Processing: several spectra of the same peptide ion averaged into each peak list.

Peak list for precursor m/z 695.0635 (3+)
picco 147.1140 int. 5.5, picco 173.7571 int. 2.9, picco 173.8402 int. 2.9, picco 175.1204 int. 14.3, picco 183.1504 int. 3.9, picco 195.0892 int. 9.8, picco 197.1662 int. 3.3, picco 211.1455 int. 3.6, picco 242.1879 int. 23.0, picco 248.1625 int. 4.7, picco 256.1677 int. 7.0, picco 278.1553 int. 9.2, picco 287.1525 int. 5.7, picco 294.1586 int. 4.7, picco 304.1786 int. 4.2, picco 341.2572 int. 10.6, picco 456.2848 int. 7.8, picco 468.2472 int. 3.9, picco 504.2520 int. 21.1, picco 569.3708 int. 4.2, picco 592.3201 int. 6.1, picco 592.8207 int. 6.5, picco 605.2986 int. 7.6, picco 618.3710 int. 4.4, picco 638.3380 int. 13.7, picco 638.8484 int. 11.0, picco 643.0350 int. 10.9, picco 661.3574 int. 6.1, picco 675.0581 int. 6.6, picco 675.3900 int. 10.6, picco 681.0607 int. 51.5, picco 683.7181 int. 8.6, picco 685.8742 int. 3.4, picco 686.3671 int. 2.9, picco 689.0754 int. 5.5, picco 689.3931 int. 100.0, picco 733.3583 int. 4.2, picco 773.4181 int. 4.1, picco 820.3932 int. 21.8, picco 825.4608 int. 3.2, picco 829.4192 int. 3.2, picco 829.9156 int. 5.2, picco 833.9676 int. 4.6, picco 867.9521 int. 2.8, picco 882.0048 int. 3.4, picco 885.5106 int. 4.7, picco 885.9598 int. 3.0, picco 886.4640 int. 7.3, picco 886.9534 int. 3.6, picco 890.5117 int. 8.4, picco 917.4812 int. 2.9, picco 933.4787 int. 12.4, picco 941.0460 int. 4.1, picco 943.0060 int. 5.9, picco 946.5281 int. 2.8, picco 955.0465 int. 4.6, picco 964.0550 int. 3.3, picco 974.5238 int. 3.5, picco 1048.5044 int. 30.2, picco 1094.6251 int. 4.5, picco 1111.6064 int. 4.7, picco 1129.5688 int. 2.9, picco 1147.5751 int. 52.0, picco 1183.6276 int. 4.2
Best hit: FRLPHRPHLRPAWMIR
Assignment confidence: 0.90
Monoisotopic mass: 2082.1686 Da
Bonds covered: 4 of 15
Fragment assignments: prec-NH3³⁺ 689.3931, y1 175.1204, y14²⁺ 890.5117, b2-NH3 287.1525, prec-H2O³⁺ 689.0754, y13²⁺ 833.9676, b15²⁺ 955.0465, b2 304.1786, y6 773.4181, y14-NH3²⁺ 882.0048, y13-NH3²⁺ 825.4608, b15-NH3²⁺ 946.5281

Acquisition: This sample is of Escherichia coli origin. Dissociation method: HCD.